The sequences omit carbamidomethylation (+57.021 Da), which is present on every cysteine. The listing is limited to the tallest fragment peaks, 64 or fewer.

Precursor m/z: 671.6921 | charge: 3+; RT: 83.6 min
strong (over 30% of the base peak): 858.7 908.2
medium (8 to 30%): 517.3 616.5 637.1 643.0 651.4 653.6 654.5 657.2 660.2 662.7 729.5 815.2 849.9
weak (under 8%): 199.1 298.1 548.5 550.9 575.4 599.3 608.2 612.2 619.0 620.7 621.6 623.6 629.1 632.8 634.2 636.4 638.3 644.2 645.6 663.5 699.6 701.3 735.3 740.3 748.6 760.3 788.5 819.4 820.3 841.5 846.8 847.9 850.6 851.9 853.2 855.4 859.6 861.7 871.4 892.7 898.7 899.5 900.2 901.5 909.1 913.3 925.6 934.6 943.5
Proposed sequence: [Delta:H(2)C(2)]-TAVSNNADNKNELVSLAVK
Conf.: 80%
Ions assigned: 199.1 b2+ | 298.1 b3+ | 517.3 y5+ | 550.9 y10++ | 616.5 y6+ | 643.0 b12++ | 729.5 y7+ | 815.2 y15++ | 849.9 y16-H2O++ or y16-NH3++ | 858.7 y8+ or y16++ | 908.2 y17++ | 943.5 y18++

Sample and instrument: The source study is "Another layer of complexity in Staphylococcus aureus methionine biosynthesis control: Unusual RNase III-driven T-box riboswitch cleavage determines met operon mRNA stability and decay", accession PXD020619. Organism: Staphylococcus aureus subsp. aureus str. Newman. Proteolysis was carried out with trypsin. Spectra were acquired by CID fragmentation. Expect fragment mass errors of up to 0.5 m/z.